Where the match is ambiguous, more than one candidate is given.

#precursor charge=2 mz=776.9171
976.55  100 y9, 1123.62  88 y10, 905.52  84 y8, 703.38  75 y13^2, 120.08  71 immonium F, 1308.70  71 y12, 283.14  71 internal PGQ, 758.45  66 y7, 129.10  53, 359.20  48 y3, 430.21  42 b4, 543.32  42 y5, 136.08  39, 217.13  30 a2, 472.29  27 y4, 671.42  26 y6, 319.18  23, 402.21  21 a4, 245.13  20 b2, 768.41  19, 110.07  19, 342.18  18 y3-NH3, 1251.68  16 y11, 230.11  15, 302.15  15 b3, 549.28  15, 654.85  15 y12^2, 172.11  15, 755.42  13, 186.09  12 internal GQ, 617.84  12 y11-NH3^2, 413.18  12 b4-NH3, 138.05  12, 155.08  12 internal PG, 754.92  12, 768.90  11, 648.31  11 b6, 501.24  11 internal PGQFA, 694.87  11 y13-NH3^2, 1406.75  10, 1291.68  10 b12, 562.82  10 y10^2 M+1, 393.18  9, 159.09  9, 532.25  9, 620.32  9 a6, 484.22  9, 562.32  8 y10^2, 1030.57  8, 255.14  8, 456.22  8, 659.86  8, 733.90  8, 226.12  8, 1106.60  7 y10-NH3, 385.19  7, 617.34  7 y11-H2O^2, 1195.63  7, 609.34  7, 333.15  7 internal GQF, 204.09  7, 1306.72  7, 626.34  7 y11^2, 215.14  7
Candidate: FPGQFAFSKALPRS
Chance of being right: 0.99
Not ruled out: none found
Chemical formula: C74H109N19O18
Matched intensity: 74%
Species: Homo sapiens
Neutral mass: 1551.820 Da

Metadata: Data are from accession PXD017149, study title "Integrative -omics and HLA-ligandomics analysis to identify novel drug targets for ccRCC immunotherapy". The sample was prepared from Homo sapiens. These are peptides measured without any protease digest. Acquisition: HCD on LTQ Orbitrap.